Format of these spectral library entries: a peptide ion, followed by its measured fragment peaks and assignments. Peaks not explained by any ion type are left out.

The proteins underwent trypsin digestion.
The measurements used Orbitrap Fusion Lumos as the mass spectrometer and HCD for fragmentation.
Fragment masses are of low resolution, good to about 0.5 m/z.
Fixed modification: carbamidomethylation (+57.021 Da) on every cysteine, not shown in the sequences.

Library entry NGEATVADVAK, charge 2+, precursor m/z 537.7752
1) 155.0   5% "b2-NH3"
2) 172.1   34% "b2"
3) 201.2   4% "y2-NH3"
4) 218.2   12% "y2"
5) 283.1   5% "b3-H2O"
6) 284.1   22% "b3-NH3"
7) 301.1   48% "b3"
8) 317.3   13% "y3"
9) 355.2   7% "b4-NH3"
10) 372.2   6% "b4"
11) 432.3   12% "y4"
12) 455.3   4% "b5-H2O"
13) 456.2   7% "b5-NH3"
14) 486.3   6% "y5-NH3"
15) 503.3   45% "y5"
16) 504.3   11% "y5 iso1"
17) 529.1   16% "precursor-H2O 2+"
18) 602.4   40% "y6"
19) 603.4   13% "y6 iso1"
20) 703.5   64% "y7"
21) 704.4   29% "y7 iso1"
22) 756.5   7% "y8-H2O"
23) 774.5   100% "y8"
24) 775.5   41% "y8 iso1"
25) 885.5   5% "y9-H2O"
26) 903.5   19% "y9"
27) 904.5   10% "y9 iso1"
28) 960.6   16% "y10"
29) 961.5   9% "y10 iso1"
ID confidence: high

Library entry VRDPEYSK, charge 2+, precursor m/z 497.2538
1) 216.2   17% "y2-H2O"
2) 234.2   38% "y2"
3) 239.2   9% "b2-NH3"
4) 256.2   7% "b2"
5) 299.3   13% "b5 2+"
6) 354.3   5% "b3-NH3"
7) 371.3   91% "b3"
8) 372.3   12% "b3 iso1"
9) 397.3   30% "y3"
10) 398.1   7% "y3 iso1"
11) 488.4   58% "precursor-H2O 2+"
12) 569.4   16% "a5"
13) 597.4   100% "b5"
14) 598.4   35% "b5 iso1"
15) 605.4   8% "y5-H2O"
16) 623.3   66% "y5"
17) 624.3   22% "y5 iso1"
18) 738.4   13% "y6"
19) 760.4   82% "b6"
20) 761.4   30% "b6 iso1"
21) 819.4   23% "a7"
22) 829.4   17% "b7-H2O"
23) 847.5   53% "b7"
24) 848.4   18% "b7 iso1"
ID confidence: high

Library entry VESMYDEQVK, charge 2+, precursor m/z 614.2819
1) 201.2   63% "a2"
2) 229.2   41% "b2"
3) 246.2   4% "y2"
4) 298.2   10% "b3-H2O"
5) 316.2   15% "b3"
6) 356.3   4% "y3-H2O"
7) 357.2   8% "y3-NH3"
8) 374.3   7% "y3"
9) 485.4   5% "y4-H2O"
10) 503.4   16% "y4"
11) 504.4   4% "y4 iso1"
12) 605.5   6% "precursor-H2O 2+"
13) 618.4   26% "y5"
14) 619.3   6% "y5 iso1"
15) 781.4   50% "y6"
16) 782.4   18% "y6 iso1"
17) 912.5   18% "y7"
18) 913.4   9% "y7 iso1"
19) 981.5   5% "y8-H2O"
20) 999.5   100% "y8"
21) 1000.5   51% "y8 iso1"
22) 1110.5   8% "y9-H2O"
23) 1128.6   19% "y9"
24) 1129.6   12% "y9 iso1"
ID confidence: high

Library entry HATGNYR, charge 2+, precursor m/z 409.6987
1) 158.1   8% "y1-NH3"
2) 175.1   100% "y1"
3) 181.1   31% "a2"
4) 209.1   42% "b2"
5) 310.1   10% "b3"
6) 338.2   8% "y2"
7) 349.2   11% "b4-H2O"
8) 367.2   6% "b4"
9) 509.3   10% "y4"
10) 592.3   8% "y5-H2O"
11) 593.3   9% "y5-NH3"
12) 610.3   79% "y5"
13) 611.3   35% "y5 iso1"
14) 681.4   100% "y6"
15) 682.4   44% "y6 iso1"
ID confidence: high